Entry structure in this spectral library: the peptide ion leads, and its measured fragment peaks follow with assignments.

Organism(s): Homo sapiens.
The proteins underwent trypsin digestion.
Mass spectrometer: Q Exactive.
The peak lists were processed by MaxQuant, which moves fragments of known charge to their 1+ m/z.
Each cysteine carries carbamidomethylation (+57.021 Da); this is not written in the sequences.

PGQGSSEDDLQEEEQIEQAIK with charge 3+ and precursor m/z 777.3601
171.113 65
178.053 41
217.081 66 internal SE
219.841 27
240.098 170 internal QE-H2O
241.040 34
241.082 278 internal EE-H2O
242.149 60 internal LQ
243.134 47 internal IE
258.107 270 internal QE
259.092 123 internal EE
260.197 169 y(2)
274.092 43
283.140 144 b(3)
313.121 38
329.144 43 internal EQA
331.233 163 y(3)
340.160 35 b(4)
352.111 48
369.140 113 internal QEE-H2O
370.124 35
371.193 42 internal LQE
387.151 56 internal QEE
391.406 32
409.177 32 b(5)-H2O
410.167 48 b(5)-NH3
427.193 49 b(5)
437.162 51
442.224 42
459.293 233 y(4)
465.197 27
498.186 33
570.310 31
573.174 32
588.334 410 y(5)
622.764 35
625.260 41 b(7)-H2O
643.261 106 b(7)
701.421 375 y(6)
758.299 177 b(8)
812.453 55 y(7)-NH3
829.474 163 y(7)
843.365 30
855.306 46 b(9)-H2O
856.298 37 b(9)-NH3
873.320 999 b(9)
908.394 32
952.477 31
958.534 246
986.406 183 b(10)
1072.443 54
1087.557 107 y(9)
1114.467 235 b(11)
1216.601 192 y(10)
1243.507 96 b(12)
1852.434 38
Posterior probability: 99%

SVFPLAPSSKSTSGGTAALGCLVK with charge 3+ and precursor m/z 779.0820
173.080 49
173.128 33
183.149 341 internal PL-CO
187.108 311 b(2)
199.107 81
203.121 33
211.144 414 internal PL
215.140 60
216.133 54 internal SK
219.114 46
227.103 53
228.092 30
228.170 40 y(2)-H2O
243.133 37
245.128 63 internal FP
246.182 72 y(2)
247.110 142
261.159 41
263.105 161
272.170 67
282.155 34
282.180 279 internal PLA
286.156 80
330.270 34
334.175 49 b(3)
358.212 39 internal FPL
373.239 36
379.101 34
400.218 71 internal PSSK
421.995 33
429.247 66 internal FPLA
433.190 317
458.017 37
504.260 56
532.255 59
576.315 143 y(5)
689.397 51 y(6)
711.049 41
725.889 40
760.439 71 y(7)
768.902 39 y(16)(2+)
809.462 44
831.473 47 y(8)
852.449 66 y(18)-NH3(2+)
887.463 39 y(19)-H2O(2+)
953.010 149 y(20)(2+)
1045.936 144
1075.076 50 y(22)(2+)
1079.443 47
1133.589 78 y(12)
1234.650 80 y(13)
1321.687 147 y(14)
1720.889 999 y(18)
1791.932 596 y(19)
2002.061 511 y(21)
Posterior probability: 99%

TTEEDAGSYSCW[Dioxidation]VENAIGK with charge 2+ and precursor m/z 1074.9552
157.097 60
159.587 50
163.392 35
168.065 164
171.847 32
175.108 254 a(2)
185.092 593 b(2)-H2O
186.076 122
186.090 38
186.124 123 y(2)-H2O
187.072 37 internal DA
187.108 68 y(2)-NH3
203.103 320 b(2)
204.087 244
204.134 999 y(2)
205.135 34
213.086 71 internal TE-H2O
231.098 263 internal TE
236.644 32
241.082 188 internal EE-H2O
259.092 75 internal EE
270.108 53
274.091 59
288.120 31
299.171 32 internal NAI
300.978 29
310.104 44
314.133 487 b(3)-H2O
317.218 363 y(3)
332.145 213 b(3)
356.109 330 internal EED-H2O
360.139 52 internal TEE
372.625 32
374.120 177 internal EED
388.256 284 y(4)
399.153 123
427.145 49
429.807 32
443.175 62 b(4)-H2O
461.185 136 b(4)
464.173 43
466.141 44 internal SCW[Dioxidation]
475.170 63 internal TEED
482.185 43
500.202 41
502.297 417 y(5)
558.203 83 b(5)-H2O
565.208 47 internal SCW[Dioxidation]V
576.212 164 b(5)
580.263 43
611.229 147
626.553 36
629.242 62 b(6)-H2O
631.340 344 y(6)
638.330 45
647.246 37 b(6)
668.245 39
686.266 73 b(7)-H2O
704.279 55 b(7)
716.253 46
730.408 65 y(7)
755.284 70
791.300 46 b(8)
808.281 38
879.332 156
1108.513 64 y(9)
1195.537 626 y(10)
1201.489 38
1358.597 373 y(11)
1445.644 171 y(12)
1502.662 690 y(13)
1573.690 146 y(14)
1574.719 130
1688.725 188 y(15)
1703.634 40
1818.766 62
Posterior probability: 90%